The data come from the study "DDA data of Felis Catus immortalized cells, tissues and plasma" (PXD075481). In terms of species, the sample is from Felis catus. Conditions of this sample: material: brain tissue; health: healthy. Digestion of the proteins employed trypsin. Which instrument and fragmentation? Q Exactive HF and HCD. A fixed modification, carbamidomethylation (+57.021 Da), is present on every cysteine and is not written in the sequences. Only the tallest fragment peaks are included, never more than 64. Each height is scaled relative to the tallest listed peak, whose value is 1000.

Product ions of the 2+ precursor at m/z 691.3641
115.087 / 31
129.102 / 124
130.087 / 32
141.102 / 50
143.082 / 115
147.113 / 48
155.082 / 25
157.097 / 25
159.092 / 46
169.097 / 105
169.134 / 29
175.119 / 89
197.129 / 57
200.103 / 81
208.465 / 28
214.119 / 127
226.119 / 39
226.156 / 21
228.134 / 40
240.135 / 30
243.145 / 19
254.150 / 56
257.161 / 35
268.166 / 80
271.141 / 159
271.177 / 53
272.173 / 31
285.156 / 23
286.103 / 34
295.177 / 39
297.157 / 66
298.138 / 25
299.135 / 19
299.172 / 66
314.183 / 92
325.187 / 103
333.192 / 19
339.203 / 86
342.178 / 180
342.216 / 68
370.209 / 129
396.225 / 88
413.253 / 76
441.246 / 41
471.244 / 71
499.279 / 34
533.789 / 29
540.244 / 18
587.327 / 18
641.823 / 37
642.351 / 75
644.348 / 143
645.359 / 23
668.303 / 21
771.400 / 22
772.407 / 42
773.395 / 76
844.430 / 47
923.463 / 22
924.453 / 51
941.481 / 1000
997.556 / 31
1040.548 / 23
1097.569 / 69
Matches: {"AAAAGVPAEGGGAQVR": "firm"}
Precursor error: +1.9 ppm
Intensity explained: 73%
Backbone bonds with an ion: 10 of 15
Protein match: FHA domain-containing protein (CEP170B, A0ABI7XLB6)
Position in protein: 545-560
Taxon: Felis catus
Precursor neutral mass: 1380.714 Da
Ion assignments:
ion	m/z
y1	175.12
y6	587.33
y7	644.35
y8	773.40
y9	844.43
y10	941.48
y10^2	471.24
y11	1040.55
y12	1097.57
b2	143.08
b3	214.12
b4	285.16
b5	342.18
b6	441.25
y2-17	257.16
y10-18	923.46
y10-17	924.45
a2	115.09
a5	314.18
a6	413.25
internal GV-28	129.10
internal PA-28	141.10
internal GV	157.10
internal PA	169.10
internal VP-28	169.13
internal VP	197.13
internal AQ	200.10
internal QV	228.13
internal GVP	254.15
internal VPA	268.17
internal AAAG	271.14
internal PAE	298.14
internal AQV	299.17
internal AGVP	325.19